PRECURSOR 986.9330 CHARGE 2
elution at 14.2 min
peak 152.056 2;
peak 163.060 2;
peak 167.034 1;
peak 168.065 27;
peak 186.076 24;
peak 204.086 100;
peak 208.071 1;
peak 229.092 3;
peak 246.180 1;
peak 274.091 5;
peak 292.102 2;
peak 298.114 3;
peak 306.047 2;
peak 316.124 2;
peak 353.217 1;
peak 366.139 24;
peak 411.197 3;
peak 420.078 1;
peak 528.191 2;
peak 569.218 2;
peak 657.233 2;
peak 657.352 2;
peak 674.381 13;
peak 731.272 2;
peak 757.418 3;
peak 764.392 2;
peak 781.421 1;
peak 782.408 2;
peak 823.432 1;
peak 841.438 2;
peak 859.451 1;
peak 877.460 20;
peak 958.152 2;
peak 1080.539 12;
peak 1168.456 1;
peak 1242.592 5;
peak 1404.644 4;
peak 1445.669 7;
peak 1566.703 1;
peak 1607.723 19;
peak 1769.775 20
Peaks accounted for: [(168.065, "HexNAc-2H2O oxonium"), (186.076, "HexNAc-H2O oxonium"), (204.086, "HexNAc oxonium"), (229.092, "b3"), (246.180, "y2"), (366.139, "HexHexNAc oxonium"), (411.197, "b5-H2O"), (528.191, "Hex2HexNAc oxonium"), (674.381, "Y0"), (877.460, "Y1"), (1080.539, "Y2"), (1242.592, "Y3"), (1404.644, "Y4"), (1566.703, "Y5")]
Leading candidate: GGNLSVK, glycosylated (about 1298 Da of glycan, composition uncertain) (confidence 90%)
Measured neutral mass: 1971.851 Da

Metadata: Digested with trypsin. The experiment used HCD for fragmentation.